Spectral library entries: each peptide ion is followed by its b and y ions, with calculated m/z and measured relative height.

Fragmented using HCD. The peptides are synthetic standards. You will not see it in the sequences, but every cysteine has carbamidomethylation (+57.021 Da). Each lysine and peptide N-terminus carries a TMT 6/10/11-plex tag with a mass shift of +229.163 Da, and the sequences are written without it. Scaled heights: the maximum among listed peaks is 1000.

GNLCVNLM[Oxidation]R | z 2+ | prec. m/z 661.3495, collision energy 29
[175.119,1000] y(1)
[287.192,180] b(1)
[322.154,60] y(2)
[401.235,220] b(2)
[514.319,300] b(3)
[549.281,60] y(4)
[648.350,60] y(5)
[674.349,470] b(4)
[773.418,660] b(5)
[808.380,240] y(6)
[887.461,760] b(6)
[921.464,80] y(7)
[1000.545,740] b(7)
[1035.507,190] y(8)
[1147.580,360] b(8)

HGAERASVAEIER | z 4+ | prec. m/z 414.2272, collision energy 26
[175.119,170] y(1)
[184.118,90] b(1)^2
[209.126,80] y(3)^2
[212.629,40] b(2)^2
[248.147,20] b(3)^2
[304.162,330] y(2)
[309.166,50] y(5)^2
[313.505,190] b(7)^3
[346.528,120] b(8)^3
[367.229,50] b(1)
[370.207,140] b(9)^3
[390.719,10] b(5)^2
[413.221,80] b(10)^3
[417.246,640] y(3)
[424.251,20] b(2)
[426.238,10] b(6)^2
[469.754,520] b(7)^2
[515.786,10] y(9)^2
[519.288,1000] b(8)^2
[546.288,430] y(4)
[554.807,770] b(9)^2
[580.307,70] y(10)^2
[615.826,40] y(11)^2
[617.325,190] y(5)
[619.328,460] b(10)^2
[644.336,80] y(12)^2
[675.870,20] b(11)^2

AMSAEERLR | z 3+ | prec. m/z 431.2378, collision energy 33
[175.119,230] y(1)
[222.656,160] y(3)^2
[287.177,1000] y(4)^2
[288.203,80] y(2)
[301.207,100] b(1)
[351.698,20] y(5)^2
[387.217,20] y(6)^2
[430.733,80] y(7)^2
[432.248,160] b(2)
[444.304,20] y(3)
[496.253,80] y(8)^2
[502.755,210] b(7)^2
[519.280,260] b(3)
[559.297,70] b(8)^2
[573.347,20] y(4)
[590.317,190] b(4)
[719.360,250] b(5)
[848.402,30] b(6)
[860.458,10] y(7)

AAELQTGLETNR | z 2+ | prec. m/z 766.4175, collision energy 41
[175.119,490] y(1)
[289.162,100] y(2)
[301.207,560] b(1)
[372.244,380] b(2)
[390.210,340] y(3)
[501.287,1000] b(3)
[519.252,60] y(4)
[614.371,490] b(4)
[689.358,150] y(6)
[742.430,340] b(5)
[790.405,140] y(7)
[843.477,120] b(6)
[900.499,300] b(7)
[918.464,90] y(8)
[1013.583,70] b(8)
[1031.548,200] y(9)
[1142.625,60] b(9)
[1160.591,70] y(10)
[1231.628,120] y(11)

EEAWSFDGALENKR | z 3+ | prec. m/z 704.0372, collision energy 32
[175.119,80] y(1)
[266.692,20] y(2)^2
[323.714,120] y(3)^2
[359.213,80] b(1)
[388.235,20] y(4)^2
[444.777,20] y(5)^2
[480.295,20] y(6)^2
[488.255,110] b(2)
[508.806,1000] y(7)^2
[559.292,110] b(3)
[566.320,30] y(8)^2
[639.854,30] y(9)^2
[646.420,20] y(3)
[683.370,70] y(10)^2
[745.372,100] b(4)
[775.462,30] y(4)
[776.409,60] y(11)^2
[811.928,90] y(12)^2
[832.404,90] b(5)
[876.449,80] y(13)^2
[888.546,20] y(5)
[968.496,80] b(13)^2
[979.472,70] b(6)
[1016.605,50] y(7)
[1094.499,250] b(7)
[1131.632,20] y(8)
[1151.521,20] b(8)
[1222.558,40] b(9)
[1365.732,20] y(10)
[1464.684,20] b(11)

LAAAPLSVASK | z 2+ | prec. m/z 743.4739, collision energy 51
[343.254,790] b(1)
[376.276,120] y(1)
[414.291,1000] b(2)
[463.308,110] y(2)
[485.328,600] b(3)
[534.345,100] y(3)
[556.366,250] b(4)
[633.413,30] y(4)
[653.418,10] b(5)
[720.445,30] y(5)
[766.502,20] b(6)
[930.582,20] y(7)